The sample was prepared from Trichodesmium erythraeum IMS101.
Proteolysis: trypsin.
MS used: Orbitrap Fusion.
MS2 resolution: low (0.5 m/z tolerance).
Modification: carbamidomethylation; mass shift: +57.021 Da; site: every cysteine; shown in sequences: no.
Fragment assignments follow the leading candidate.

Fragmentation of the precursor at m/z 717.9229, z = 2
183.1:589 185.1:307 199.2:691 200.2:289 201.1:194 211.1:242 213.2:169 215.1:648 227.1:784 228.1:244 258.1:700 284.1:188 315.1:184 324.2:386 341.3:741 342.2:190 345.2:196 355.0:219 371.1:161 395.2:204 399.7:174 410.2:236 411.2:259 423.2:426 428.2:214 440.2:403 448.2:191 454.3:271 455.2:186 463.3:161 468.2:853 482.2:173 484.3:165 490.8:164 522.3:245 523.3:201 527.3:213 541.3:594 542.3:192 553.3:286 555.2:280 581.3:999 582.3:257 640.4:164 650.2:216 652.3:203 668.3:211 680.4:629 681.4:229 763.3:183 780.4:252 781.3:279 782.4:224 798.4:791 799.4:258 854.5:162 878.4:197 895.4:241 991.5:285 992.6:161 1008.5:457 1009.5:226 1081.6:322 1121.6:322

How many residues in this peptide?
Peptide length = 13 residues.

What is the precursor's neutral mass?
1433.831 Da, calculated as (m/z − 1.00728) × 2.

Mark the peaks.
215.1 (y2), 227.1 (b2), 341.3 (b3), 454.3 (b4), 541.3 (b5), 798.4 (b7), 895.4 (b8), 1008.5 (b9), 1121.6 (b10), 522.3 (y5-H2O), 324.2 (b3-NH3), 780.4 (b7-H2O), 781.3 (b7-NH3), 878.4 (b8-NH3), 991.5 (b9-NH3), 199.2 (a2), 542.3 (b5 M+1), 799.4 (b7 M+1), 992.6 (b9-NH3 M+1), 1009.5 (b9 M+1)

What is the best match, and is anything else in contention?
IINLSPCPILVVP
Chance of being right: 0.99

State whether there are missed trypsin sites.
No, none.